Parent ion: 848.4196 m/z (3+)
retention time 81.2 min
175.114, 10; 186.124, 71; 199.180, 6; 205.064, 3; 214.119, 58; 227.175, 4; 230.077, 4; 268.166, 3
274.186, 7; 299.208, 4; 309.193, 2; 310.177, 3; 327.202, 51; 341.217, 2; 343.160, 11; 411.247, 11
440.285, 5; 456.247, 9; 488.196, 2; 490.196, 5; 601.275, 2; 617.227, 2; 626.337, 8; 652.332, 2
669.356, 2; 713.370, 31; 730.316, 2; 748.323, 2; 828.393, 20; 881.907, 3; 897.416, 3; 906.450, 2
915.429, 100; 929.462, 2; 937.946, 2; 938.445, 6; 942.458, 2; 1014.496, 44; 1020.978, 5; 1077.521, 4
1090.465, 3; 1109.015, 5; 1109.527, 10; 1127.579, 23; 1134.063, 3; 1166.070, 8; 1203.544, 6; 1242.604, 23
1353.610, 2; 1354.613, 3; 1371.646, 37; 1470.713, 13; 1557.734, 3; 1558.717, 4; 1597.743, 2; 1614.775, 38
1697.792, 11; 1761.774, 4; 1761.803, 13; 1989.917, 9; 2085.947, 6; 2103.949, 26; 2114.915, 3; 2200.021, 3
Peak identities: 274.186 is y2 +VR, 411.247 is y3 +H, 626.337 is y5 +SQ, 713.370 is y6 +S, 828.393 is y7 +D, 915.429 is y8 +S, 1014.496 is y9 +V, 1127.579 is y10 +L, 1242.604 is y11 +D, 1371.646 is y12 +E, 1470.713 is y13 +V, 1557.734 is y14 +S, 1614.775 is y15 +G, 1761.803 is y16 +M[+15.9949], 937.946 is y17^2 +I, 1989.917 is y18 +D, 2103.949 is y19 +N, 1109.015 is y20^2 +L, 214.119 is b2 +NV, 327.202 is b3 +L, 440.285 is b4 +L, 669.356 is b6 +ND, 929.462 is b8 +IM[+15.9949], 897.416 is y8-18, 1354.613 is y12-17, 1597.743 is y15-17, 2085.947 is y19-18, 2200.021 is y20-17, 309.193 is b3-18, 310.177 is b3-17, 652.332 is b6-17, 186.124 is a2, 299.208 is a3, 199.180 is int(LL-28), 205.064 is int(M[+15.9949]G), 227.175 is int(LL), 230.077 is int(ND), 341.217 is int(LLN), 343.160 is int(LND), 456.247 is int(LLND), 490.196 is int(NDIM[+15.9949])
Rank 1: NVLLNDIM[+15.9949]GSVEDLVSDSSQHVR
Certainty: almost certain, 99%
Elemental formula: C105H175N31O40S
Monoisotopic mass: 2542.2333 Da
Mass error: +1.4 ppm
Share of listed intensity explained: 87%
Bonds covered: 19 of 22
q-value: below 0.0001
Species: Sordaria macrospora
Measured neutral mass: 2542.237 Da
Residues whose order the peaks leave open: N1-V2, S19-Q20, V22-R23

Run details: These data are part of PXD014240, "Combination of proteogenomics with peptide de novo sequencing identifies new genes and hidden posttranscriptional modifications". The sample under study is from Sordaria macrospora. Sample conditions: strain: R19027 (wild type); genotype: wild type; genome: PRJNA391581; material: mycelium; time: 7 days; medium: BMM liquid medium; method: trypsin digestion, pH 8. Digestion: trypsin.